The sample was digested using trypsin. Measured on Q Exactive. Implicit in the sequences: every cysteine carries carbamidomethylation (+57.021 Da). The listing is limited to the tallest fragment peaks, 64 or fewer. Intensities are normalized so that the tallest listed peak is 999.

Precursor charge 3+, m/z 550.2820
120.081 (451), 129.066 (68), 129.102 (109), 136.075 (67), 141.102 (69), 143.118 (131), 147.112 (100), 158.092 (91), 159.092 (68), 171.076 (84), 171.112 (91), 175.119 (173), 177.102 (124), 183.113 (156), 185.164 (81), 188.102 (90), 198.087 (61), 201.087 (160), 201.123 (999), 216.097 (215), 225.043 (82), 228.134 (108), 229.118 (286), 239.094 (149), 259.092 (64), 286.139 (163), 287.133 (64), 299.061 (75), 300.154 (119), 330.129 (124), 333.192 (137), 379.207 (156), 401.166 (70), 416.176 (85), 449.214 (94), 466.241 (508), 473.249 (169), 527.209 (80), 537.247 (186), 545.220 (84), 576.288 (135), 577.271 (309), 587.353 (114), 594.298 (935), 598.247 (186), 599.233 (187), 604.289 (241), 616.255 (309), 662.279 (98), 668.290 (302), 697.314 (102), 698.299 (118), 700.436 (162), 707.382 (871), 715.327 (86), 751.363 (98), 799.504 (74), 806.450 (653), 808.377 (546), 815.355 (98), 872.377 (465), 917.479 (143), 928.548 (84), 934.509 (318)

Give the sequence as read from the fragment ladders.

The neutral mass is 1647.824 Da for the 3+ precursor at m/z 550.2820.

Beginning at water plus a proton (19.018), read the y ions from the C-terminus:
y1 175.119: +156.101 = R
y3 379.207: +204.088 = possibly F + G (order not shown)
y4 466.241: +87.034 = S
y5 594.298: +128.057 = Q
y6 707.382: +113.084 = L/I
y7 806.450: +99.068 = V
y8 934.509: +128.059 = Q
From the end of the y ladder to the whole peptide (MH+): 714.32 = an open gap

The b ladder begins at 1.007 (a proton) and is read from the N-terminus:
b2 216.097: +215.090 = possibly N + T, or Q + S (order not shown)
b3 287.133: +71.036 = A
b4 416.176: +129.043 = E
b5 545.220: +129.044 = E
b6 616.255: +71.035 = A
b7 715.327: +99.072 = V

Combined: [215.090]AEEAVQVLQS[204.088]R. These steps give only the mass of each gap. Read L as L or I.

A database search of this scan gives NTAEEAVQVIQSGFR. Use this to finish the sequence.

215.090 = NT (calculated 215.091)
204.088 = GF (calculated 204.090)
Peptide mass: 1647.822 Da (calculated).

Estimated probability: 0.99
Marked peaks:
ion	m/z
imm(F)	120.08
internal-AV-CO	143.12
y1-NH3	158.09
internal-AV	171.11
y1	175.12
a2	188.10
b2-H2O	198.09
internal-AE	201.09
b2	216.10
internal-VQ	228.13
internal-EE	259.09
b3	287.13
internal-EAV	300.15
internal-AEE	330.13
y3	379.21
internal-AEEA	401.17
b4	416.18
y4-NH3	449.21
y4	466.24
b5-H2O	527.21
b5	545.22
y5-H2O	576.29
y5-NH3	577.27
y5	594.30
b6-H2O	598.25
b6-NH3	599.23
b6	616.26
b7-H2O	697.31
b7-NH3	698.30
y6	707.38
b7	715.33
y7	806.45
y8-NH3	917.48
y8	934.51
Looks chimeric with: DLGFMGM[Oxidation]WK (2+), giving y1 147.11, b2 229.12, b3 286.14, y2 333.19, y4 537.25, y5 668.29, y6 815.36, y7 872.38